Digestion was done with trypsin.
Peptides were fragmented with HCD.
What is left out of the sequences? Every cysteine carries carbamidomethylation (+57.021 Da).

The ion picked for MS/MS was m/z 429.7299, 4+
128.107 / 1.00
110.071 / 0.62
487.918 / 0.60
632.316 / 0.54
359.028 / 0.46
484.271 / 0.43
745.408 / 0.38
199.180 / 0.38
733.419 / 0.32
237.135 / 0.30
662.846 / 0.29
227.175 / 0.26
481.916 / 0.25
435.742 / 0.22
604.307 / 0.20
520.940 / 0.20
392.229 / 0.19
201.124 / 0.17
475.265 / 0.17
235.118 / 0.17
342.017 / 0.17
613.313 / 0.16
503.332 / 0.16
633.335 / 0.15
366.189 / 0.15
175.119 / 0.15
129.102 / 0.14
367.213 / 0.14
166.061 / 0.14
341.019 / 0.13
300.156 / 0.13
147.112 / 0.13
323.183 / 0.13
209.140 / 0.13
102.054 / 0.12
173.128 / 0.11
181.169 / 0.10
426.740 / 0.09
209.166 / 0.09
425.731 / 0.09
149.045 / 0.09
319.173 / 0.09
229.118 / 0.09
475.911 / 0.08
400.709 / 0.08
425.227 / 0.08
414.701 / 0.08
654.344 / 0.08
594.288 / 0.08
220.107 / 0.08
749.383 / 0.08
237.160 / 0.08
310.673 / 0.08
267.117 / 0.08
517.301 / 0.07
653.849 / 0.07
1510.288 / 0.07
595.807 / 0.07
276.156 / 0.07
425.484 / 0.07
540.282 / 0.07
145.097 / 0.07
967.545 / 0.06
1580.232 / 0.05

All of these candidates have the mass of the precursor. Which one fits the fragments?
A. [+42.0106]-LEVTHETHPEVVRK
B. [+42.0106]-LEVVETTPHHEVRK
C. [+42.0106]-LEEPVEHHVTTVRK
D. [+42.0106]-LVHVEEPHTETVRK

Select D ([+42.0106]-LVHVEEPHTETVRK). The matched b and y ions number 2 for A, 2 for B, 3 for C and 14 for D.

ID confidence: probable, 90%
Marked peaks: 128.107 (a1) | 110.071 (immonium H) | 487.918 (y12^3+) | 484.271 (y8^2+) | 733.419 (y6) | 237.135 (internal-VH) | 662.846 (y11^2+) | 227.175 (a2) | 435.742 (y7^2+) | 604.307 (y10-18^2+) | 520.940 (y13^3+) | 392.229 (b3) | 201.124 (internal-TV) | 475.265 (y8-18^2+) | 235.118 (internal-PH) | 613.313 (y10^2+) | 503.332 (y4) | 366.189 (b6-18^2+) | 129.102 (y1-18) | 367.213 (y6^2+) | 147.112 (y1) | 323.183 (y8^3+) | 209.140 (internal-VH-28) | 102.054 (immonium E) | 173.128 (internal-TV-28) | 426.740 (y7-18^2+) | 229.118 (internal-VE) | 425.227 (prec-18^4+) | 749.383 (b6) | 237.160 (b2-18) | 310.673 (b5^2+) | 540.282 (y9-17^2+)